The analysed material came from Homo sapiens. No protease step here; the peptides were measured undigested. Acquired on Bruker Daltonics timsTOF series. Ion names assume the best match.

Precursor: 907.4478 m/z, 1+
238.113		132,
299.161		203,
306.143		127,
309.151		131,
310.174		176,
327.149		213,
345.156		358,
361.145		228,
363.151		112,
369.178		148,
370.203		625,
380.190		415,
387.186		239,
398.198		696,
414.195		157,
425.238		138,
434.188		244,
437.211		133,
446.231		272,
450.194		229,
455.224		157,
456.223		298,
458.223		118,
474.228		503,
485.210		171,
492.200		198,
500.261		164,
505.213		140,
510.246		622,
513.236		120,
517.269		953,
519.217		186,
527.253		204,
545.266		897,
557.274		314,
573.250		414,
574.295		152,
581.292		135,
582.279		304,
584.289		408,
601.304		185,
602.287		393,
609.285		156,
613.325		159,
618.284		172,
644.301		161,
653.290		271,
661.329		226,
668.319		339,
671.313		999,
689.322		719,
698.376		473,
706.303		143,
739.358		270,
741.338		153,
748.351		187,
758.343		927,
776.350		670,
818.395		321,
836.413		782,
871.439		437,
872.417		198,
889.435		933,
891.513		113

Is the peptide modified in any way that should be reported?
No, nothing to report.

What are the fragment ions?
510.246 = y5+, 581.292 = y6+ +A, 668.319 = y7+ +S, 739.358 = y8+ +A, 836.413 = y9+ +P, 398.198 = b5+, 545.266 = b6+ +F, 602.287 = b7+ +G, 689.322 = b8+ +S, 776.350 = b9+ +S, 818.395 = y9-H2O+, 380.190 = b5-H2O+, 527.253 = b6-H2O+, 584.289 = b7-H2O+, 671.313 = b8-H2O+, 758.343 = b9-H2O+, 370.203 = a5+, 517.269 = a6+, 574.295 = a7+, 661.329 = a8+, 748.351 = a9+, 889.435 = prec-H2O+, 306.143 = SAF internal, 474.228 = PASAF internal

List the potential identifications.
APASAFGSSL
Match confidence: very strong, 99%
Other contenders: nothing close